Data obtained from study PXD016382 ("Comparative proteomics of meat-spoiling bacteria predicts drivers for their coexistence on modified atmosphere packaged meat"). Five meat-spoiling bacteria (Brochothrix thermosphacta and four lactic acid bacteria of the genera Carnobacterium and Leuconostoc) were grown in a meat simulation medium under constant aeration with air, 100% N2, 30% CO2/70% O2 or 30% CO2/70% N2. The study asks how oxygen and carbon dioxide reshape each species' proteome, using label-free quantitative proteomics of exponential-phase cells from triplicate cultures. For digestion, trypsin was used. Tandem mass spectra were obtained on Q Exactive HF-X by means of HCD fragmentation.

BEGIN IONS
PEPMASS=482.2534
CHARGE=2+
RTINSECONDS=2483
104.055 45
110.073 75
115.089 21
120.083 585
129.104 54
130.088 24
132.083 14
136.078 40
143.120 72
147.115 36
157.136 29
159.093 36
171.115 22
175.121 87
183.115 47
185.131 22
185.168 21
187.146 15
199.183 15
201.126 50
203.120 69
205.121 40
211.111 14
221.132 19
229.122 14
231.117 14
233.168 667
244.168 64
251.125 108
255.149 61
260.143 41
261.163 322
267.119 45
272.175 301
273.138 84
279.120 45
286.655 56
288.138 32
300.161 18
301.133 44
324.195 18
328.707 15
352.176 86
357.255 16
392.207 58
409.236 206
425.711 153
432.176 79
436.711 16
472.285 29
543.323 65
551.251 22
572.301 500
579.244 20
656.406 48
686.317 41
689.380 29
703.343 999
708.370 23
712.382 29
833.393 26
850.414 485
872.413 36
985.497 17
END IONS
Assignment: IFMYHPR
Posterior probability: 99%
Lower-ranked matches: none close
PTMs: none
Calculated monoisotopic mass: 962.4796 Da
Precursor mass error: +13.1 ppm
Explained intensity: 81%
Bond coverage: 6 of 6
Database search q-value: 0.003
Taxon: Carnobacterium divergens
Neutral mass: 962.492 Da
Cleavage: one end was not made by the enzyme
Identified fragments: y1 at 175.12, y2 at 272.18, y3 at 409.24, y4 at 572.30, y4++ at 286.66, y5 at 703.34, y5++ at 352.18, y6 at 850.41, y6++ at 425.71, b2 at 261.16, b3 at 392.21, y2-NH3 at 255.15, y5-NH3 at 686.32, y6-NH3 at 833.39, a2 at 233.17, int FM-CO at 251.13, int YH-CO at 273.14, int FM at 279.12, int YH at 301.13, int MYH at 432.18, int FMYH at 579.24, imm M at 104.06, imm H at 110.07, imm F at 120.08, imm Y at 136.08